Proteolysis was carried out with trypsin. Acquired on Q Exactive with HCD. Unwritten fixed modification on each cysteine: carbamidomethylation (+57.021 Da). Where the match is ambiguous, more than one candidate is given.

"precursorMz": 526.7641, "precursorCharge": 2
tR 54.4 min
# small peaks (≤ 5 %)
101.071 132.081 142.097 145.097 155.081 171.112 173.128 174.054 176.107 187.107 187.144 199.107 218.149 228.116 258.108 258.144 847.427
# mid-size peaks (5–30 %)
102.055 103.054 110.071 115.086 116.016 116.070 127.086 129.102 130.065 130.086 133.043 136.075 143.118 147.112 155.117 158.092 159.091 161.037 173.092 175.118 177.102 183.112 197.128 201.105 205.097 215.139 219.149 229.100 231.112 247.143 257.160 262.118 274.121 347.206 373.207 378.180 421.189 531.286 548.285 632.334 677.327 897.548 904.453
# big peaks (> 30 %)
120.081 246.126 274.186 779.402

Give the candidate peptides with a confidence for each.
CLFTAADVR (99%)

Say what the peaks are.
120.08 [F immonium] | 133.04 [a1] | 145.10 [int(TA-CO)] | 155.08 [int(TA-H2O)] | 158.09 [y1-NH3] | 173.09 [int(TA)] | 175.12 [y1] | 246.13 [a2] | 257.16 [y2-NH3] | 258.11 [int(AAD)] | 274.12 [b2] | 274.19 [y2] | 421.19 [b3] | 531.29 [y5] | 632.33 [y6] | 779.40 [y7]

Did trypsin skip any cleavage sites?
Zero.

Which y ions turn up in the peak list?
y1, y2, y5, y6 and y7.

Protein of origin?
3-hydroxyacyl-CoA dehydrogenase type-2 (bma-ard-1.1, A0A0K0J8Z5), residues 58 to 66.

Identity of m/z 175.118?
m/z: 175.118 | Ion: y1 | Description: the last residue (R), charge 1+